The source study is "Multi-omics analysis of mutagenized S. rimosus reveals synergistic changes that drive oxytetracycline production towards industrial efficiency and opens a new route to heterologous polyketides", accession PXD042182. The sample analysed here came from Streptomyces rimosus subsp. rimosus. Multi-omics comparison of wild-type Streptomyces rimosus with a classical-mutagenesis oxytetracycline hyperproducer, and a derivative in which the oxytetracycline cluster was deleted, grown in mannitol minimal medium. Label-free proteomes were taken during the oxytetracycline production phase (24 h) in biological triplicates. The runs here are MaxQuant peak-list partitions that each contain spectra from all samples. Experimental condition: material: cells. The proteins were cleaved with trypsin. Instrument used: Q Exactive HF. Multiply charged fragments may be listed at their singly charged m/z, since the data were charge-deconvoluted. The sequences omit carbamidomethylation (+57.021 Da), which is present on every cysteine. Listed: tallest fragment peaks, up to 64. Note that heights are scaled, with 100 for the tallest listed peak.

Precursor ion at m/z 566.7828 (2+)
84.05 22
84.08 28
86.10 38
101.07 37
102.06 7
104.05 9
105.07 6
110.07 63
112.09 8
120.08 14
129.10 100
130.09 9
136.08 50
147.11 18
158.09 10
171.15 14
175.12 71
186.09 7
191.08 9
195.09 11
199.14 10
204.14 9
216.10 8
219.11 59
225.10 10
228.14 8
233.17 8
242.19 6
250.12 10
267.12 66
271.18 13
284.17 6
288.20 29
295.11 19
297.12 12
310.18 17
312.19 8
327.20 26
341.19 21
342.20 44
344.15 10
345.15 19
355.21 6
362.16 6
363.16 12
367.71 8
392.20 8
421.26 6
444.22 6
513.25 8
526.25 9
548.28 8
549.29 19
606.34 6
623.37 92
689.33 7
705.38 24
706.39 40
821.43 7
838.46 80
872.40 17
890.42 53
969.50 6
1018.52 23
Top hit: YMSQPTHIR, very high, 99%
PTMs: none | Chemical formula: C49H77N15O14S | Error: +1.4 ppm | Backbone bonds with an ion: 5 of 8 | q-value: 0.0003 | Precursor neutral mass: 1131.551 Da
Annotation: immonium Q-NH3 at 84.05 | immonium L/I at 86.10 | immonium Q at 101.07 | immonium M at 104.05 | immonium H at 110.07 | immonium R-NH3 at 112.09 | immonium Y at 136.08 | y1-NH3 at 158.09 | y1 at 175.12 | internal SQ at 216.10 | a2 at 267.12 | y2-NH3 at 271.18 | y2 at 288.20 | b2 at 295.11 | y5^2+ at 312.19 | y6-NH3^2+ at 367.71 | y5-NH3 at 606.34 | y5 at 623.37 | y7-NH3 at 821.43 | y7 at 838.46 | y8 at 969.50